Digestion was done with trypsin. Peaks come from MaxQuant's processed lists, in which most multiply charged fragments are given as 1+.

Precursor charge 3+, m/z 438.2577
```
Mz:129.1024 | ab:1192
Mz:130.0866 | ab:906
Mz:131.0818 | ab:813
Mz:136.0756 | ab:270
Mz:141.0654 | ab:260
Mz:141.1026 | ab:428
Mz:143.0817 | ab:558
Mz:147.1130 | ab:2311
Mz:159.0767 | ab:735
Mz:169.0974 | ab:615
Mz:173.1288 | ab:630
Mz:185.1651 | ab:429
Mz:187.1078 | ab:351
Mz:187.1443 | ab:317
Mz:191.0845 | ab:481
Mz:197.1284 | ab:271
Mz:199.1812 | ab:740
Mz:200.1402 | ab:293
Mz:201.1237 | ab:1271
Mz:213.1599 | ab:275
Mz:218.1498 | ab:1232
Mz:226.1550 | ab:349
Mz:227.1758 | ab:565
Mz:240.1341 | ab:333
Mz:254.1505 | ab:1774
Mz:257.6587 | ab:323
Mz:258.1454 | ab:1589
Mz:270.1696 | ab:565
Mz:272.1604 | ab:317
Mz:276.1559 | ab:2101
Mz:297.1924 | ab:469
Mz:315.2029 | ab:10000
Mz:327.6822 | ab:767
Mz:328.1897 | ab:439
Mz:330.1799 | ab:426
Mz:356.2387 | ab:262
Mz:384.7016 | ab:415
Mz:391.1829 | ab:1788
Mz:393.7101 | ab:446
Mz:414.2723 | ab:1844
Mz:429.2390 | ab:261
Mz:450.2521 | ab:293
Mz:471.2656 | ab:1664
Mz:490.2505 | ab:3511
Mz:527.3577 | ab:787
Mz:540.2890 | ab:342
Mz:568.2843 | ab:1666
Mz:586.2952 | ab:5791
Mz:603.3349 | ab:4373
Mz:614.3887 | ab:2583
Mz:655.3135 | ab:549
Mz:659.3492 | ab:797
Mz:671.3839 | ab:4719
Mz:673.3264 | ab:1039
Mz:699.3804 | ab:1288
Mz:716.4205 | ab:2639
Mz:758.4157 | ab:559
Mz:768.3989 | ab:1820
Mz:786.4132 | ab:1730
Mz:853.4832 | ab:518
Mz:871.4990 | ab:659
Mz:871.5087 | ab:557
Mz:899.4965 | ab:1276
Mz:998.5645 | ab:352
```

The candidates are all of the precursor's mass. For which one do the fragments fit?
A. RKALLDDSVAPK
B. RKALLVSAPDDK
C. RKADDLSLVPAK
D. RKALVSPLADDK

RKADDLSLVPAK, choice C.

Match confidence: high, 99%
Peaks accounted for: 147.1130 [y1+] | 218.1498 [y2+] | 315.2029 [y3+] | 414.2723 [y4+] | 527.3577 [y5+] | 614.3887 [y6+] | 356.2387 [b3+] | 471.2656 [b4+] | 586.2952 [b5+] | 699.3804 [b6+] | 786.4132 [b7+] | 393.7101 [b7++] | 899.4965 [b8+] | 450.2521 [b8++] | 998.5645 [b9+] | 129.1024 [y1-H2O+] | 130.0866 [y1-NH3+] | 200.1402 [y2-H2O+] | 201.1237 [y2-NH3+] | 297.1924 [y3-H2O+] | 568.2843 [b5-H2O+] | 768.3989 [b7-H2O+] | 384.7016 [b7-H2O++] | 671.3839 [a6+] | 758.4157 [a7+] | 871.4990 [a8+] | 141.1026 [int(PA-CO)] | 169.0974 [int(PA)] | 185.1651 [int(LV-CO)] | 197.1284 [int(VP)] | 213.1599 [int(LV)]